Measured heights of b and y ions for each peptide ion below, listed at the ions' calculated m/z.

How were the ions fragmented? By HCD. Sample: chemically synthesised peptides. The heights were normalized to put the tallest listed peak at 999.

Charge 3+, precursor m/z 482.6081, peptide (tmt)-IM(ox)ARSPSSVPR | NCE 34
175.119=666 y1
272.172=333 y2
321.682=666 y6^2+
343.254=222 b1
359.218=555 b4^2+
365.198=111 y7^2+
371.240=222 y3
402.734=222 b5^2+
443.249=222 y8^2+
458.272=333 y4
478.767=222 y9^2+
490.290=222 b2
538.292=444 b8^2+
545.304=444 y5
587.826=666 b9^2+
642.357=999 y6
729.389=444 y7

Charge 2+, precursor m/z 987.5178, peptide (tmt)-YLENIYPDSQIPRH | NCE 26
156.077=954 y1
312.178=45 y2
393.234=318 b1
409.231=272 y3
506.318=250 b2
522.315=45 y4
635.360=272 b3
650.373=45 y5
737.405=999 y6
749.403=295 b4
862.487=477 b5
909.983=295 b13^2+
949.485=477 y8
1025.551=386 b6
1112.548=227 y9
1225.632=68 y10
1237.630=409 b8
1339.675=114 y11
1468.718=68 y12
1565.805=68 b11
1581.802=68 y13

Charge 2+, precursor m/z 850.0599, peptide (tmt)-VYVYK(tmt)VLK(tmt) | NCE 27
329.239=879 b1
376.276=999 y1
489.360=500 y2
492.302=360 b2
588.428=260 y3
591.370=519 b3
604.413=130 y6^2+
605.884=230 b6^2+
662.426=619 b7^2+
685.944=559 y7^2+
754.434=190 b4
945.686=200 y4
1108.749=400 y5
1111.692=190 b5
1207.818=290 y6
1210.760=280 b6
1323.844=410 b7
1370.881=569 y7

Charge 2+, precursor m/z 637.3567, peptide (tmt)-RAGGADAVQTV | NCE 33
118.086=70 y1
219.134=220 y2
347.193=70 y3
379.211=649 b6^2+
386.271=20 b1
414.730=180 b7^2+
464.264=320 b8^2+
528.293=999 b9^2+
578.817=360 b10^2+
642.388=10 b5
757.415=180 b6
828.453=130 b7
927.521=270 b8
1055.579=150 b9

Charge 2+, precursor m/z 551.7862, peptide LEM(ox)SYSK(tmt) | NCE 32
243.134=240 b2
376.276=290 y1
390.169=130 b3
430.723=190 y5^2+
463.308=999 y2
626.371=470 y3
713.403=699 y4
860.439=160 y5

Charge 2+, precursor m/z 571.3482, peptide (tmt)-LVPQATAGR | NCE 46
175.119=509 y1
232.140=90 y2
303.178=110 y3
343.254=999 b1
404.225=70 y4
442.323=879 b2
475.262=100 y5
603.321=40 y6
667.434=180 b4
700.374=450 y7
738.471=50 b5
799.442=120 y8